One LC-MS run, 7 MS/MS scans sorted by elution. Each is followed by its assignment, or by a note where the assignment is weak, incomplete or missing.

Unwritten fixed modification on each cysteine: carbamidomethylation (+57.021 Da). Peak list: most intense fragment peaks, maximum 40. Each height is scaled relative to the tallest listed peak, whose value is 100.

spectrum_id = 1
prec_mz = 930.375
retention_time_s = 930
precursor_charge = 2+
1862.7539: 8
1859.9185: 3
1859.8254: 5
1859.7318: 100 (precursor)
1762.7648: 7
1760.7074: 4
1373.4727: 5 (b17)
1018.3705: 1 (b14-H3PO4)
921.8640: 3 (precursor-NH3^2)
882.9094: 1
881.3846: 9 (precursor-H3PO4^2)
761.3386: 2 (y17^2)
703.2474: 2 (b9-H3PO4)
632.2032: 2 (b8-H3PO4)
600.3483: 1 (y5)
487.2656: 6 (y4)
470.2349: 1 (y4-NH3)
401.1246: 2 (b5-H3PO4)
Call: GGGS[+79.9663]CSGSAGGGGSGSLPSQR [weak]; alternatively GGGSCSGSAGGGGS[+79.9663]GSLPSQR [very weak]; alternatively GGGSCSGS[+79.9663]AGGGGSGSLPSQR [very weak]; alternatively GGGSCSGSAGGGGSGS[+79.9663]LPSQR [very weak]
The site of the modification is ambiguous.
Observed mass: 1858.735 Da

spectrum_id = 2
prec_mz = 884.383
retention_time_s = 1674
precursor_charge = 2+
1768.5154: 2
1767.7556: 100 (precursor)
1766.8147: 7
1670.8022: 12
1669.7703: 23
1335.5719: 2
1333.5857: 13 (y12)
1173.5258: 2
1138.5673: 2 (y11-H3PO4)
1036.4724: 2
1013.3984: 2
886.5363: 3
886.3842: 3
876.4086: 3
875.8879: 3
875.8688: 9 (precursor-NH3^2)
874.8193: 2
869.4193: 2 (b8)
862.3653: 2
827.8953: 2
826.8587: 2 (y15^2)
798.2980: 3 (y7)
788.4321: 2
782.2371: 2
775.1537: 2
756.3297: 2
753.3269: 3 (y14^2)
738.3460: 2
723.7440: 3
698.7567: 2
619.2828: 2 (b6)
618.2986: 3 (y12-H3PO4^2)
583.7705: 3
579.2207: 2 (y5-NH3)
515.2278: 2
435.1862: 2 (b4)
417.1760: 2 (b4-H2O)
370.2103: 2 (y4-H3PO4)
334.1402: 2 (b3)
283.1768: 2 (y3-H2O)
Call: DFATPSLHTSDQS[+79.9663]PGK [strong]; alternatively DFATPSLHTS[+79.9663]DQSPGK [very weak]
The site of the modification is ambiguous.
PTMs: phosphorylation on S13; Elemental formula: C72H111N20O30P; Observed mass: 1766.751 Da

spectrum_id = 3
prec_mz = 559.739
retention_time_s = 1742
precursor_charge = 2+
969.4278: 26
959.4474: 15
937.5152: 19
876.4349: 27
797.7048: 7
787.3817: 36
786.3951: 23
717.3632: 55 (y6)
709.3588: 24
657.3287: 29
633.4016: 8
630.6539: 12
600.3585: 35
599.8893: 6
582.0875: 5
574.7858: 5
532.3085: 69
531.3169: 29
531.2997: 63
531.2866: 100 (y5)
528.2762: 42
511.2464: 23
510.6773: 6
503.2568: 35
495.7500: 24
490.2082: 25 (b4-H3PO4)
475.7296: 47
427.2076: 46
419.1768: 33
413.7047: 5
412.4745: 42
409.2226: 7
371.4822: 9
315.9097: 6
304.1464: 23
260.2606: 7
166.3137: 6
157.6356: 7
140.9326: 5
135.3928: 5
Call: GT[+79.9663]YWEGGIR [strong]
PTMs: phosphorylation on T2; Elemental formula: C47H68N13O17P; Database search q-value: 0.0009; Observed mass: 1117.463 Da

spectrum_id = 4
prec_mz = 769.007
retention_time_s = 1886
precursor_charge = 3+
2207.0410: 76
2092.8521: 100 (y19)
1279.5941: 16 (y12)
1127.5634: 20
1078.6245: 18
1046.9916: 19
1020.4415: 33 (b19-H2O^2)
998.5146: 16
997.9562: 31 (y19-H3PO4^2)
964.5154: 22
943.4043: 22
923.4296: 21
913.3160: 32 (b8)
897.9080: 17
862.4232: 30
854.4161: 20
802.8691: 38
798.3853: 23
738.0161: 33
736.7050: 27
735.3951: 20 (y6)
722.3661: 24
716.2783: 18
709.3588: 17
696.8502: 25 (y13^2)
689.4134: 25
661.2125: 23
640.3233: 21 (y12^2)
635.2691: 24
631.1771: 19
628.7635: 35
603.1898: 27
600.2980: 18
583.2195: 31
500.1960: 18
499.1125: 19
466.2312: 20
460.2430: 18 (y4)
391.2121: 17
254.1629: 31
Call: VISDS[+79.9663]ESDIGGSDVEFKPDTK [very weak]; alternatively VIS[+79.9663]DSESDIGGSDVEFKPDTK [very weak]; alternatively VISDSES[+79.9663]DIGGSDVEFKPDTK [very weak]
The site of the modification is ambiguous.
Observed mass: 2303.999 Da

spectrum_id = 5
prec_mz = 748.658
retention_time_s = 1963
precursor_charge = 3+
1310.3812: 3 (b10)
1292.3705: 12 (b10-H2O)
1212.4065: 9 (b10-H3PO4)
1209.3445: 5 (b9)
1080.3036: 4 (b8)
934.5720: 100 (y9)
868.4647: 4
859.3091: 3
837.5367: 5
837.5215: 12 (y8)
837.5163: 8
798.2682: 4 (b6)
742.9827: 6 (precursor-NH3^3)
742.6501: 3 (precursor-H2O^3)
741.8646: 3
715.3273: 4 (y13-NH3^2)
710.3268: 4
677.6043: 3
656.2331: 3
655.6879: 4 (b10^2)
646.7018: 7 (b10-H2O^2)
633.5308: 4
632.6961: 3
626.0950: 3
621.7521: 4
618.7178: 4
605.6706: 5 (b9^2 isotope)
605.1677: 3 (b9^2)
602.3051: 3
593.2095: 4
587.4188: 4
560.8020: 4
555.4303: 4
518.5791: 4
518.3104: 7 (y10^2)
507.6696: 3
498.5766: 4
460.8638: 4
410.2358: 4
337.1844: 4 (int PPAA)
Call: RES[+79.9663]ESES[+79.9663]DETPPAAPQLIK [weak]; alternatively RESES[+79.9663]ES[+79.9663]DETPPAAPQLIK [weak]
The site of the modification is ambiguous.
Observed mass: 2242.952 Da

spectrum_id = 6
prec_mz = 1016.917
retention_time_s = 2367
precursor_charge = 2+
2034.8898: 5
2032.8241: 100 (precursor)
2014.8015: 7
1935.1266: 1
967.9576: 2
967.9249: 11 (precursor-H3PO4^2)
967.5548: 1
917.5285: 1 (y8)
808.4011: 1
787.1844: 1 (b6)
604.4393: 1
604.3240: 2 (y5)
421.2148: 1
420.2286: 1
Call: HS[+79.9663]NSNS[+79.9663]VDDTIVALNMR [very weak]; alternatively HS[+79.9663]NS[+79.9663]NSVDDTIVALNMR [very weak]; alternatively HSNS[+79.9663]NS[+79.9663]VDDTIVALNMR [very weak]
The site of the modification is ambiguous.
Observed mass: 2031.819 Da

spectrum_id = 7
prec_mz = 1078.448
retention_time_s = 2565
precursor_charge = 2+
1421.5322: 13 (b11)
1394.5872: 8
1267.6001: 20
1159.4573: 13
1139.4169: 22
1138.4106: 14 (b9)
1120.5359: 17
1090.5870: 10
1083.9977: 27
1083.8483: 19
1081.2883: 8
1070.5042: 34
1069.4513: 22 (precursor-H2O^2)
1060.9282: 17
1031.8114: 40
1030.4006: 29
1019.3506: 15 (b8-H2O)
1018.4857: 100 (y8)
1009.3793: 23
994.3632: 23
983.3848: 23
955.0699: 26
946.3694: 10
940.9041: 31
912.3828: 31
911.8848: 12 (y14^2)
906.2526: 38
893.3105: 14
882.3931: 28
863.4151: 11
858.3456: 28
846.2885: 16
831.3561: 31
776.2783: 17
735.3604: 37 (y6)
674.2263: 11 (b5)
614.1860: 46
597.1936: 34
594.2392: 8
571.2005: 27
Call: FEGPY[+79.9663]TDFTPWTTEEQK [strong]
PTMs: phosphorylation on Y5; Elemental formula: C96H131N20O35P; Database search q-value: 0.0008; Observed mass: 2154.881 Da

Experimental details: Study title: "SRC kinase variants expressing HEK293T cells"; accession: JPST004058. The sample is from Homo sapiens. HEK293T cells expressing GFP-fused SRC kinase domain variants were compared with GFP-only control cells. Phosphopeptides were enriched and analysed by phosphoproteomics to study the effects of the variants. Experimental condition: strain: HEK293T; material: cell lysate; extract: TiO2 phosphopeptide enrichment. Protein cleavage by trypsin.